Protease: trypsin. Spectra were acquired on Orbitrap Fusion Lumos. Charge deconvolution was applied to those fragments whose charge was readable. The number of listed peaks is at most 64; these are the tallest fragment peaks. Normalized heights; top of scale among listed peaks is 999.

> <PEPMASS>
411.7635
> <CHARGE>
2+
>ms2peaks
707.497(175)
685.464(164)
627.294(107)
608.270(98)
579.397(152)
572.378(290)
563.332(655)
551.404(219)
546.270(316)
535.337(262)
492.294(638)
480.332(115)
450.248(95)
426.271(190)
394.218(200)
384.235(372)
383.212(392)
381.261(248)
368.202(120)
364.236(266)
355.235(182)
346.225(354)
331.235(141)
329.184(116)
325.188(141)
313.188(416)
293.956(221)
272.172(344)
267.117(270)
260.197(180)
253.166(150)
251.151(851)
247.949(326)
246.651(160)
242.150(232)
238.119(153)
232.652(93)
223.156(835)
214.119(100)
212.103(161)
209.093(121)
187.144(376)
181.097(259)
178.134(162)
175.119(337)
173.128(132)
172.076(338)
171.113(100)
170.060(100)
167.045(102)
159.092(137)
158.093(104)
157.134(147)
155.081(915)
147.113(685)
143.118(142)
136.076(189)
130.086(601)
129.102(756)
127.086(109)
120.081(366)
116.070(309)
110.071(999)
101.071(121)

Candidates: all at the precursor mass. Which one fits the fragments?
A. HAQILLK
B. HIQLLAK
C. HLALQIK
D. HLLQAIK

Option D.

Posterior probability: 0.99
Fragment matches:
110.071  imm(H)
251.151  b2
223.156  a2
129.102  y1-18
147.113  y1
563.332  b5
492.294  b4
130.086  y1-17
313.188  internal LQA
346.225  b3-18
572.378  y5
364.236  b3
535.337  a5
426.271  internal LLQA
355.235  internal LLQ
260.197  y2
685.464  y6
246.651  b4(2+)
331.235  y3
101.071  imm(Q)